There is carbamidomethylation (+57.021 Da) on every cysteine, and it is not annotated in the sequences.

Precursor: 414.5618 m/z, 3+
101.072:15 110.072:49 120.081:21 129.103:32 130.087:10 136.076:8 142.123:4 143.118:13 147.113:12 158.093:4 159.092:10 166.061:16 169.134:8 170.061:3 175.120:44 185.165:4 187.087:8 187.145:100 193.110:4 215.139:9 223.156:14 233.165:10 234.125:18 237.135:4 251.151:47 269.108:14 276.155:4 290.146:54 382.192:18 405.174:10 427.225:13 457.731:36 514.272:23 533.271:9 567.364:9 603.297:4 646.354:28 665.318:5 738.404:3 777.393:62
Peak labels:
mz,ion
175.120,y1
290.146,y2
405.174,y3
533.271,y4
646.354,y5
777.393,y6
457.731,y7^2
514.272,y8^2
215.139,b2
158.093,y1-NH3
187.145,a2
223.156,LH-CO internal
251.151,LH internal
269.108,HM internal
382.192,LHM internal
110.072,imm. H
Candidates:
* TLLHMLKDDR - 99%
Modifications: none
Monoisotopic mass: 1240.6598 Da
Precursor error: +3.0 ppm
Share of listed intensity explained: 68%
Cleavages seen: 8 of 9
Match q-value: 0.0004
Precursor neutral mass: 1240.664 Da
Termini: one end was not made by the enzyme
Stretches of unproven order: T1-L2

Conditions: Organism: Homo sapiens. Conditions of this sample: material: brain tumor tissue; clinical group: meningioma. Cleaved with trypsin. The measurements used Q Exactive as the mass spectrometer and HCD for fragmentation.